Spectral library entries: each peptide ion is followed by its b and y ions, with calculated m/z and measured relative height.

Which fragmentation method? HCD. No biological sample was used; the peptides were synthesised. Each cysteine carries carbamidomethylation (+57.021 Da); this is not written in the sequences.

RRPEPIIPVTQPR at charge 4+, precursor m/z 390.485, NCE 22
251.143 | 2% y4(2+)
272.172 | 8% y2
320.531 | 2% b8(3+)
349.203 | 9% y6(2+)
375.224 | 26% b6(2+)
400.230 | 6% y3
431.767 | 100% b7(2+)
480.293 | 2% b8(2+)
501.278 | 37% y4
529.827 | 15% b9(2+)
580.351 | 1% b10(2+)
600.346 | 4% y5
697.399 | 7% y6

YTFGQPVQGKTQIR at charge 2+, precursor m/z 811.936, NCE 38
175.119 | 10% y1
265.118 | 12% b2
288.203 | 3% y2
415.746 | 3% y7(2+)
416.262 | 4% y3
465.280 | 2% y8(2+)
469.208 | 3% b4
513.806 | 12% y9(2+)
517.309 | 10% y4
597.267 | 2% b5
645.404 | 4% y5
702.426 | 25% y6
830.484 | 24% y7
929.553 | 10% y8
1026.605 | 100% y9
1154.664 | 4% y10
1211.686 | 13% y11
1358.754 | 6% y12

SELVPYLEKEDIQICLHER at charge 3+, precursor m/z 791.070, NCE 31
175.119 | 9% y1
217.082 | 68% b2
304.162 | 4% y2
330.166 | 79% b3
414.213 | 1% y6(2+)
429.234 | 9% b4
441.220 | 7% y3
534.785 | 1% y8(2+)
554.305 | 4% y4
714.335 | 16% y5
720.867 | 6% y11(2+)
785.388 | 7% y12(2+)
827.419 | 13% y6
841.930 | 12% y13(2+)
923.462 | 8% y14(2+)
955.478 | 13% y7
971.988 | 100% y15(2+)
1021.522 | 9% y16(2+)
1068.562 | 7% y8
1078.064 | 4% y17(2+)
1183.589 | 7% y9
1312.631 | 12% y10
1440.726 | 5% y11

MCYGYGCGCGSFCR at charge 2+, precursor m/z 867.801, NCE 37
175.119 | 34% y1
292.078 | 63% b2
335.150 | 17% y2
482.218 | 7% y3
626.271 | 33% y5
786.302 | 17% y6
843.324 | 58% y7
1003.354 | 21% y8
1060.376 | 100% y9
1223.439 | 28% y10
1280.461 | 70% y11
1443.524 | 41% y12

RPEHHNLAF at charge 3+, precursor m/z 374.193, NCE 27
166.086 | 26% y1
237.123 | 2% y2
254.161 | 2% b2
329.164 | 10% b5(2+)
383.204 | 2% b3
386.186 | 100% b6(2+)
442.728 | 34% b7(2+)
478.246 | 9% b8(2+)
520.263 | 10% b4
657.322 | 4% b5
771.365 | 1% b6

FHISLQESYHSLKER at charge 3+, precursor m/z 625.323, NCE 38
175.119 | 28% y1
285.135 | 100% b2
304.162 | 5% y2
385.219 | 12% y6(2+)
398.219 | 19% b3
432.257 | 9% y3
466.751 | 3% y7(2+)
485.251 | 4% b4
510.267 | 6% y8(2+)
545.341 | 12% y4
574.788 | 4% y9(2+)
621.799 | 3% b10(2+)
632.373 | 48% y5
638.818 | 3% y10(2+)
695.360 | 7% y11(2+)
726.393 | 2% b6
738.876 | 14% y12(2+)
769.432 | 32% y6
795.418 | 8% y13(2+)
932.495 | 18% y7
942.468 | 3% b8
1019.527 | 22% y8
1148.569 | 17% y9
1276.628 | 12% y10

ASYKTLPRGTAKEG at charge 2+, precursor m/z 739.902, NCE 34
159.076 | 5% b2
322.140 | 2% b3
333.177 | 8% y3
450.235 | 8% b4
551.282 | 13% b5
579.336 | 19% y11(2+)
637.864 | 16% b12(2+)
660.867 | 13% y12(2+)
664.366 | 6% b6
702.386 | 14% b13(2+)
704.383 | 9% y13(2+)
718.384 | 3% y7
815.437 | 59% y8
928.521 | 33% y9
1029.569 | 100% y10
1146.627 | 4% b11
1157.664 | 24% y11
1274.722 | 5% b12
1320.727 | 8% y12